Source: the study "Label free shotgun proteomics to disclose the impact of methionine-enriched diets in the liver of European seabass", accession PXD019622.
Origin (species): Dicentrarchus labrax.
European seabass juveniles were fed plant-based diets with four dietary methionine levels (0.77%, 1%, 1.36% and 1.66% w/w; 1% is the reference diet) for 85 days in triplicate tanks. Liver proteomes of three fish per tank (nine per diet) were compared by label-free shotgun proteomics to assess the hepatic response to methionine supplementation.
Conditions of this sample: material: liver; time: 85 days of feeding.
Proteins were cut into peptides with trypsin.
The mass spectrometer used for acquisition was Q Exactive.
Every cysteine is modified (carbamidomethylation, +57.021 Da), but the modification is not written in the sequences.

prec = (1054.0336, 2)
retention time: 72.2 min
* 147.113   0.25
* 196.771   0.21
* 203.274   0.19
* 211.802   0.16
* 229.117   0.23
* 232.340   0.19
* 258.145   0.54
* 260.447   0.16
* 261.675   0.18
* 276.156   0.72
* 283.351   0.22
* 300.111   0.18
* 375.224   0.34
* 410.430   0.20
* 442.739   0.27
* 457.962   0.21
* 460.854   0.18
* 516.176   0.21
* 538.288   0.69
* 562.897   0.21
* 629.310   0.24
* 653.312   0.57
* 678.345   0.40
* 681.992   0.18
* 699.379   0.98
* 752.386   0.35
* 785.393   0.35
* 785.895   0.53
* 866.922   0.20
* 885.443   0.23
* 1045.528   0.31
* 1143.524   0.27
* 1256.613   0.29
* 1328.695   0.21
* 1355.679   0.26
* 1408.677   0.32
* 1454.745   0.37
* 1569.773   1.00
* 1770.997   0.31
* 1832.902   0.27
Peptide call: KLRGEDGEEELVVDYVEK
Reliability: 99%
Next best: n/a
Elemental formula: C91H147N23O34
Theoretical neutral mass: 2106.0481 Da
Precursor error: +2.2 ppm
Matched intensity: 67%
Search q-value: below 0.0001
Protein: 10-formyltetrahydrofolate dehydrogenase (aldh1l1, A0A8P4KKV0)
Protein's organism: Dicentrarchus labrax
Observed mass: 2106.053 Da
Residues the ladder does not order: K1-D6, G7-E8
Ions assigned:
1569.773,b14
699.379,b6
276.156,y2
538.288,y4
653.312,y5
258.145,y2-H2O
785.895,b14^2 13C
678.345,b12^2
1454.745,b13
752.386,y6
785.393,b14^2
375.224,y3
1408.677,y12
1256.613,b11
1143.524,b10
1355.679,b12
147.113,y1
229.117,VE internal
885.443,b8
866.922,b15^2